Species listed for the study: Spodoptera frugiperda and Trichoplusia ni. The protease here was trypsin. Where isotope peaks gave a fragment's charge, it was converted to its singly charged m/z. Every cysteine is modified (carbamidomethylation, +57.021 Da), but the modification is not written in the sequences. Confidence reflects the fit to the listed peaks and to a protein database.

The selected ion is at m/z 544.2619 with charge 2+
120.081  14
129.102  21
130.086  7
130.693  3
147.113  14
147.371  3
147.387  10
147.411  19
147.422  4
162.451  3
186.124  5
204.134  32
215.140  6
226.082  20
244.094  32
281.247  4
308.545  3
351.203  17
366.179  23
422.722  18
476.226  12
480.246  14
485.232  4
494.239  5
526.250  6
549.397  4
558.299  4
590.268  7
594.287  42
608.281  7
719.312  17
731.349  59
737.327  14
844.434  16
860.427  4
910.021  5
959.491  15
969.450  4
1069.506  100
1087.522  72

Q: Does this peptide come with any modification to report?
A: Negative.

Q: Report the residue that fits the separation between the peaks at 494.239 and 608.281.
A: Delta = 114.042; match: asparagine (N) (residue mass 114.043).

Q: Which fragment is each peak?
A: 147.113 y1; 204.134 y2; 351.203 y3; 480.246 y4; 594.287 y5; 731.349 y6; 366.179 y6^2; 844.434 y7; 422.722 y7^2; 244.094 b2; 494.239 b4; 608.281 b5; 737.327 b6; 129.102 y1-18; 130.086 y1-17; 186.124 y2-18; 226.082 b2-18; 476.226 b4-18; 590.268 b5-18; 719.312 b6-18; 1087.522 parent; 120.081 imm(F)

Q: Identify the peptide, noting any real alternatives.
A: ENLHNEFGK
Confidence in the match: near certain, 99%